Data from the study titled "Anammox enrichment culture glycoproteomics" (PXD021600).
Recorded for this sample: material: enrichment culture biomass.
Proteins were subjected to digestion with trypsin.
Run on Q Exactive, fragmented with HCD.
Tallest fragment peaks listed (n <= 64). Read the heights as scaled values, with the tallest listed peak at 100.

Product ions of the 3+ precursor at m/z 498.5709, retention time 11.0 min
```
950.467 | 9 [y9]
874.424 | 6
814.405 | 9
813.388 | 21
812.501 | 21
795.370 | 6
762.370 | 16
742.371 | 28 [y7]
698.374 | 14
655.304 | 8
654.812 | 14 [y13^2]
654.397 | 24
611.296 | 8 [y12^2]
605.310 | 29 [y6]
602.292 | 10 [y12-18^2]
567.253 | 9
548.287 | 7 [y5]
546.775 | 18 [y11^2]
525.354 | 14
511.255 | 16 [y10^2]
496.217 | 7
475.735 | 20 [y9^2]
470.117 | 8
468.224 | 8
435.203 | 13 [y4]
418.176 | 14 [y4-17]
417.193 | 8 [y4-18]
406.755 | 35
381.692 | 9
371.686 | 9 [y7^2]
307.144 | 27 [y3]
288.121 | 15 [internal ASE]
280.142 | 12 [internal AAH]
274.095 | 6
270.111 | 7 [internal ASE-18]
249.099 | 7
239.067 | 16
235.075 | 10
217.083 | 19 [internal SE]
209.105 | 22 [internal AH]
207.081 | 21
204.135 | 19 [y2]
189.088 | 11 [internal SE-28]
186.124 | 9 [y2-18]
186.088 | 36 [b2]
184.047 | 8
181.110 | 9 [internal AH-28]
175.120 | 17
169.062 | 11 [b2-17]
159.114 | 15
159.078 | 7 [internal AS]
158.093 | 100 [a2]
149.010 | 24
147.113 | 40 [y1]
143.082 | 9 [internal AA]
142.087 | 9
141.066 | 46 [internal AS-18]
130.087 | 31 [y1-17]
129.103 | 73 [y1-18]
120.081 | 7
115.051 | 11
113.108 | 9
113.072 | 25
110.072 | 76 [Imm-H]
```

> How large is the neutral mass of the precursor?
1492.691 Da, obtained as 3 × (m/z − 1.00728).

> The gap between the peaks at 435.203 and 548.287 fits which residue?
Taking the difference yields 113.084, in agreement with leucine or isoleucine (L/I), residue mass 113.084.

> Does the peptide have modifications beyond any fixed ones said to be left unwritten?
No modifications to list.

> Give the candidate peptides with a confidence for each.
NASEAAHAHGIQCGK
P(correct): 99%

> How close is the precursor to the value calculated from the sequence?
The expected m/z is 498.5686, making the error +4.5 ppm.

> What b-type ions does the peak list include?
b2.

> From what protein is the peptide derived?
L-2-amino-thiazoline-4-carboxylic acid hydrolase (kuste2771, Q1Q0K5, Kuenenia stuttgartiensis), residues 107 to 121; it is shared, with other genes numbering 1.

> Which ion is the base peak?
The m/z 158.093 peak is a2, meaning the first 2 residues (NA), charge 1+, minus CO.